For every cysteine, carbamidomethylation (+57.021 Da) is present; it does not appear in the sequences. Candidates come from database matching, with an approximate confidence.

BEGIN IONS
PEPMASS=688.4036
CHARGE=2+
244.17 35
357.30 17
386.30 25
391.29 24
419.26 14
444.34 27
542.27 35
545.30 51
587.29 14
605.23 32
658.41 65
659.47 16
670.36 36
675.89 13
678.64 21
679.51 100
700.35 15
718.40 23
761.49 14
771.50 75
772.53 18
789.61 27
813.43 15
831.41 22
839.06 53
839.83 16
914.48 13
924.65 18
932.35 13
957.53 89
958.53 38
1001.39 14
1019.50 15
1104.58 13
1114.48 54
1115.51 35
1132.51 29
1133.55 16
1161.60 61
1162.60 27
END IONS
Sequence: LTGFWLITSIPK (confident)
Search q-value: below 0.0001 | Neutral mass: 1374.793 Da | Order not shown by the fragments: L1-T2, P11-K12
Fragment annotation: 244.17: y2 or a3, 357.30: y3, 386.30: y7++, 391.29: a4, 419.26: b4, 444.34: y4, 545.30: y5, 587.29: b5-H2O, 605.23: b5, 658.41: y6, 659.47: y6 isotope, 679.51: p-H2O++, 700.35: b6-H2O, 718.40: b6, 771.50: y7, 772.53: y7 isotope, 813.43: b7-H2O, 831.41: b7, 914.48: b8-H2O, 932.35: b8, 957.53: y8, 958.53: y8 isotope, 1019.50: b9, 1104.58: y9, 1132.51: b10, 1133.55: b10 isotope, 1161.60: y10, 1162.60: y10 isotope

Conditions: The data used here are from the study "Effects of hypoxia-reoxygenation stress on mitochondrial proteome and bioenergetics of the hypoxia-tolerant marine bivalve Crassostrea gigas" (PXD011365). organism=Magallana gigas. Conditions of this sample: material: gill mitochondria; extract: phosphoprotein-enriched mitochondrial proteins. Protein cleavage by trypsin. Fragment masses are of low resolution, good to about 0.5 m/z.